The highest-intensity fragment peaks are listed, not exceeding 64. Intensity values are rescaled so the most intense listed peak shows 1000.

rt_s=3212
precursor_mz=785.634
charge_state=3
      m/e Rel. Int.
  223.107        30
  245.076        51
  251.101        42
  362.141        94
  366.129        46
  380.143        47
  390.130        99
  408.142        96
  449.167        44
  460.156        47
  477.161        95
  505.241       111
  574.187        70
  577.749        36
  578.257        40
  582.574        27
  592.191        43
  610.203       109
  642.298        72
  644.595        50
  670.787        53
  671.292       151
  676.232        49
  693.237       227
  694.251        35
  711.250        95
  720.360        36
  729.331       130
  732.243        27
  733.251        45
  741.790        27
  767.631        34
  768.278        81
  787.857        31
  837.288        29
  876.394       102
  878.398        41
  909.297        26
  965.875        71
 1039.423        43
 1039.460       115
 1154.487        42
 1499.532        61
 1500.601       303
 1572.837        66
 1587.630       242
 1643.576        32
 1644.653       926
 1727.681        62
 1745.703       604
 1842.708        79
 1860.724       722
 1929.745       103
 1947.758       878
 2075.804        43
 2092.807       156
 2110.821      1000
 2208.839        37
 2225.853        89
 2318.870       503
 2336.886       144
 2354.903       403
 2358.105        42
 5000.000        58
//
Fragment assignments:
505.241: y4
642.298: y5
729.331: y6
876.394: y7
1039.460: y8
1154.487: y9
577.749: y9^2
670.787: y10^2
1500.601: y11
1587.630: y12
1644.653: y13
1745.703: y14
1860.724: y15
1947.758: y16
2110.821: y17
2225.853: y18
245.076: b2
408.142: b3
610.203: b5
711.250: b6
768.278: b7
741.790: y11-18^2
1727.681: y14-18
1842.708: y15-18
1929.745: y16-18
965.875: y16-17^2
2092.807: y17-18
2208.839: y18-17
390.130: b3-18
477.161: b4-18
592.191: b5-18
693.237: b6-18
837.288: b8-18
380.143: a3
2354.903: p
366.129: internal DYS
Assignment: EDYSDTGSC[Carbamidomethyl]WDYFSHDQSR 99%
Modified residues: carbamidomethylation on C9
Formula: C99H131N27O39S
Backbone bonds with an ion: 15 of 18
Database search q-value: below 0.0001
Measured neutral mass: 2353.880 Da
Order not shown by the fragments: D16-R19

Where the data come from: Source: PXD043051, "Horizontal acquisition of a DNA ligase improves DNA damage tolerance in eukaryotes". The sample originates from Adineta vaga. The sample: material: whole animal soluble protein extract. Digested with trypsin. Data acquired on timsTOF Pro.